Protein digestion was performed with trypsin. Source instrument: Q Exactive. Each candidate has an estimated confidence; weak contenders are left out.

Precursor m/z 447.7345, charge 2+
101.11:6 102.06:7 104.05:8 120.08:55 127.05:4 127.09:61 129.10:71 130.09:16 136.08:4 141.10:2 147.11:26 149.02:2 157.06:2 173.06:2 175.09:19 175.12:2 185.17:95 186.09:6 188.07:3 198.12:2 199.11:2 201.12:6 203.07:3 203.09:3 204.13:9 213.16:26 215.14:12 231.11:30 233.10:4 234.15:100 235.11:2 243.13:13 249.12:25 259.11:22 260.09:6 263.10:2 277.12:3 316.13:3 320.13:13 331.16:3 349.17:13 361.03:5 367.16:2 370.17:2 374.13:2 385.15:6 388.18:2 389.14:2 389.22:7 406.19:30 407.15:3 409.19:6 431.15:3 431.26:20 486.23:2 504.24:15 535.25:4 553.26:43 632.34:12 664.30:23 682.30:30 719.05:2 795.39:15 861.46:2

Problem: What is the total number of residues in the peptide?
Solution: The peptide has 8 residues.

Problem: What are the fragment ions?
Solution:
147.11 → y1
234.15 → y2
349.17 → y3
406.19 → y4
553.26 → y5
682.30 → y6
795.39 → y7
213.16 → b2
129.10 → y1-H2O
130.09 → y1-NH3
331.16 → y3-H2O
388.18 → y4-H2O
535.25 → y5-H2O
664.30 → y6-H2O
185.17 → a2
173.06 → int GD
203.07 → int DS
215.14 → int LE-CO
243.13 → int LE
249.12 → int EF-CO
259.11 → int EF-H2O
260.09 → int GDS
277.12 → int EF
320.13 → int FGD
101.11 → immonium K
102.06 → immonium E
120.08 → immonium F

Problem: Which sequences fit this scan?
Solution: VLEFGDSK
Assignment confidence: 0.99